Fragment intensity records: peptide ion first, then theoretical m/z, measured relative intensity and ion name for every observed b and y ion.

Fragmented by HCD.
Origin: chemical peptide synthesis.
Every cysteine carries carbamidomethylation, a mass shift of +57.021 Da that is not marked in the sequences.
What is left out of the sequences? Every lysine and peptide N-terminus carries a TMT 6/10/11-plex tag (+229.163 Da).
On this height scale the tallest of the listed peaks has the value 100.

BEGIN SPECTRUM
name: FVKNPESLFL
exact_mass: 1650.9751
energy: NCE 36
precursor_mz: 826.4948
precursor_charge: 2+
 m/z (Th)   rel_int annotation
  279.170         9       y2+
  377.239        12       b1+
  476.307         7       b2+
  522.834         3      b5++
  587.355        58      b6++
  630.871       100      b7++
  687.413        46      b8++
  705.382         2       y6+
  760.948        18      b9++
  833.565         5       b3+
  947.608        11       b4+
 1173.703         4       b6+
 1176.683         3       y8+
 1260.735         4       b7+
 1275.751         3       y9+
 1373.819         2       b8+
END SPECTRUM

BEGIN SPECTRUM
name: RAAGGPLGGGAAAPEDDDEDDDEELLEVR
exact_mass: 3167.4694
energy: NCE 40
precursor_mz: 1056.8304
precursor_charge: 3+
 m/z (Th)   rel_int annotation
  175.119        32       y1+
  274.187        39       y2+
  321.698         7      b5++
  370.224        18      b6++
  386.271         5       b1+
  403.230         6       y3+
  426.766        10      b7++
  455.277        14      b8++
  457.308         3       b2+
  483.788        33      b9++
  512.298       100     b10++
  516.314        10       y4+
  528.346         3       b3+
  547.817        60     b11++
  583.336        24     b12++
  585.367         3       b4+
  618.854         4     b13++
  629.398        16       y5+
  642.388        10       b5+
  758.441        14       y6+
  852.525         5       b7+
  887.483        27       y7+
  909.547         5       b8+
  966.568         3       b9+
 1002.510        21       y8+
 1023.590        16      b10+
 1094.627        11      b11+
 1117.537        19       y9+
 1165.664        11      b12+
 1232.564         9      y10+
 1236.701         4      b13+
 1361.607        10      y11+
 1476.634         7      y12+
 1591.661         5      y13+
 1706.688         5      y14+
 1835.730         3      y15+
 1932.783         3      y16+
END SPECTRUM

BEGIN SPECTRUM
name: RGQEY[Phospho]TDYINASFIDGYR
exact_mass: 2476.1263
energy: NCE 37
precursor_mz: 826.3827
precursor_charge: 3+
 m/z (Th)   rel_int annotation
  175.119        15       y1+
  286.179         2      b3++
  350.701        11      b4++
  386.271         3       b1+
  395.204        48       y3+
  443.293         1       b2+
  472.215        10      b5++
  510.231         7       y4+
  522.739         7      b6++
  571.351         3       b3+
  580.253       100      b7++
  623.315         6       y5+
  661.784        21      b8++
  700.394         3       b4+
  718.326         4      b9++
  770.383         8       y6+
  775.348         7     b10++
  810.866         2     b11++
  857.415        14       y7+
  928.452        12       y8+
 1042.495        20       y9+
 1155.579         3      y10+
 1159.498        11       b7+
 1318.643         3      y11+
 1322.562         4       b8+
END SPECTRUM

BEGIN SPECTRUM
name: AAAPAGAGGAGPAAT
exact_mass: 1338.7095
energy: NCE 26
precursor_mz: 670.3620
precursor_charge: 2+
 m/z (Th)   rel_int annotation
  191.103         5       y2+
  301.207         6       b1+
  359.193        79       y4+
  372.244        13       b2+
  416.214        56       y5+
  443.282        58       b3+
  487.251         8       y6+
  601.294         5       y8+
  611.371        21       b5+
  668.393        17       b6+
  672.331        18       y9+
  739.430        44       b7+
  796.451        23       b8+
  853.473        32       b9+
  924.510        86      b10+
  981.531       100      b11+
END SPECTRUM